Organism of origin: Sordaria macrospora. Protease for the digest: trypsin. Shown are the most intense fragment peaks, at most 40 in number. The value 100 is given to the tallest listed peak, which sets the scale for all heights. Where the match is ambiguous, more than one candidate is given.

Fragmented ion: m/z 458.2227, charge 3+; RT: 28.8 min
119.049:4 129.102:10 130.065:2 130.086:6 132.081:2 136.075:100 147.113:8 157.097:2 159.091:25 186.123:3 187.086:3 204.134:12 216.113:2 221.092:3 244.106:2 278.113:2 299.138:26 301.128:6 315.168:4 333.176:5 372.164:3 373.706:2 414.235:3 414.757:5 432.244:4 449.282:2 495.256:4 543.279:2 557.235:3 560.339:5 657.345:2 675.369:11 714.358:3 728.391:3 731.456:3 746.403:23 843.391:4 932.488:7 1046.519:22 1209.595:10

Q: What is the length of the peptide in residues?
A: Number of residues: 12.

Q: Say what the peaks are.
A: 136.075 immonium Y | 299.138 a2 | 159.091 immonium W | 746.403 y7 | 1046.519 y10 | 204.134 y2 | 675.369 y6 | 1209.595 y11 | 129.102 y1-H2O | 147.113 y1 | 932.488 y8 | 301.128 int(GGW) | 130.086 y1-NH3 | 560.339 y5 | 333.176 y3 | 315.168 y3-H2O | 495.256 y9^2 | 432.244 y4 | 186.123 y2-H2O | 414.235 y4-H2O | 221.092 int(YG) | 728.391 y7-H2O | 372.164 int(GGWA) | 216.113 int(GW-CO) | 244.106 int(GW) | 278.113 int(YGG) | 373.706 y7^2

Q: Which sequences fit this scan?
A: YYGGWADKVEGK (prob. 99%)

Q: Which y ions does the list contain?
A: y1, y2, y3, y4, y5, y6, y7, y8, y9, y10 and y11.

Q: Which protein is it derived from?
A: Aldehyde dehydrogenase (SMACR_08869, A0A8S8ZEQ2), residues 129 to 140.

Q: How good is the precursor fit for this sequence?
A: Calculated m/z 458.2226 implies an error of +0.3 ppm.